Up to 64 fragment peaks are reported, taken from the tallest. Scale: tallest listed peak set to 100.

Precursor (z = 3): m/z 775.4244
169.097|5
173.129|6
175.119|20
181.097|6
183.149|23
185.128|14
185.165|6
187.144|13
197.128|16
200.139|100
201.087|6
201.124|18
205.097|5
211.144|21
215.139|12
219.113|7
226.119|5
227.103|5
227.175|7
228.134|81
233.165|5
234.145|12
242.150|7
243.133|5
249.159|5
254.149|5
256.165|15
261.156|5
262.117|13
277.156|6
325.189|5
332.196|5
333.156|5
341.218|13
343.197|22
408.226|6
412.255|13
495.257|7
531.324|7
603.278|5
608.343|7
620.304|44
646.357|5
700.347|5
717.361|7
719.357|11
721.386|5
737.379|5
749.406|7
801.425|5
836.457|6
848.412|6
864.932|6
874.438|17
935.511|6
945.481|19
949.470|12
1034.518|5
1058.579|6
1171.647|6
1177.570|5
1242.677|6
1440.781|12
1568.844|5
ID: [+57.0215]-GLIAAIC[+57.0215]AGPTALLAHEIGFGSK (confidence 0.75)
Observed mass: 2323.251 Da
Annotation:
234.145 → y(2)
495.257 → y(5)
608.343 → y(6)
737.379 → y(7)
874.438 → y(8)
945.481 → y(9)
1171.647 → y(11)
1242.677 → y(12)
1440.781 → y(14)
749.406 → y(15) 2+
1568.844 → y(16)
864.932 → y(17) 2+
228.134 → b(2)
341.218 → b(3)
412.255 → b(4)
200.139 → a(2)
185.128 → int IA
205.097 → int GF
215.139 → int EI-CO
226.119 → int AGP
227.175 → int LI
243.133 → int EI
256.165 → int IAA
262.117 → int GFG

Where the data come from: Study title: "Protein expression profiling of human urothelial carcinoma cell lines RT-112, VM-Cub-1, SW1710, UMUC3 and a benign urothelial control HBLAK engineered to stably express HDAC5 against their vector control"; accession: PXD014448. Sample origin: Homo sapiens. Recorded for this sample: strain: SW1710; material: cultured cells; genotype: HDAC5 overexpression (lentiviral); health: urothelial carcinoma; medium: DMEM GlutaMAX with 10% fetal calf serum. The digestion used trypsin. Spectra from Q Exactive, fragmentation method HCD.